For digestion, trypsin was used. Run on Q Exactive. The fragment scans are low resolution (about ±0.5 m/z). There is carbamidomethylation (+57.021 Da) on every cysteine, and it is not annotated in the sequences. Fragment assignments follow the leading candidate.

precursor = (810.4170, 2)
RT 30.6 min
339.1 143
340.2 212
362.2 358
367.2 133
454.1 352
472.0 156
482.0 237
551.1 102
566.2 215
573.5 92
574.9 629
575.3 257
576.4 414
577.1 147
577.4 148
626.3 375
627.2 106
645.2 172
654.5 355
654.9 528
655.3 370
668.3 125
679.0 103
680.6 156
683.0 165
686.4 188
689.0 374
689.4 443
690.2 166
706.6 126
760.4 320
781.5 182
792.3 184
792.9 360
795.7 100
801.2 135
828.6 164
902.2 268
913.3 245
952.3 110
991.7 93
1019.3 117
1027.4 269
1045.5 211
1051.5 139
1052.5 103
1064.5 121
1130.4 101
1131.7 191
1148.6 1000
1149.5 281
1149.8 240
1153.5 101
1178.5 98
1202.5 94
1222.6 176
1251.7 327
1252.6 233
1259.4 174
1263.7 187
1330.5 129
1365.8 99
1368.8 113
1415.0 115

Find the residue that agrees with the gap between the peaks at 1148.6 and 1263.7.
Observed 115.1, residue mass 115.0, matched to aspartate (D).

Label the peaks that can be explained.
- y3 +QSK, 362.2
- y5 +TI, 576.4
- y6 +I, 689.4
- y7 +A, 760.4
- y9 +YQ, 1051.5
- y10 +P, 1148.6
- y10^2, 574.9
- y11 +D, 1263.7
- y12^2 +L, 689.0
- b3-H2O, 339.1
- b3-NH3, 340.2
- b4-H2O, 454.1
- b9-NH3, 1027.4
- y9 M+1, 1052.5
- y10 M+1, 1149.5

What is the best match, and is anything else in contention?
ENLDPYQAITIQSK
P(correct): 99%

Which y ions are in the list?
y3, y5, y6, y7, y9, y10, y11 and y12.

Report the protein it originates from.
PRIT domain-containing protein (A0AAU7BBB6), residues 253 to 266.

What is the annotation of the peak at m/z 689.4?
m/z 689.4 corresponds to y6, i.e. the last 6 residues (ITIQSK), charge 1+.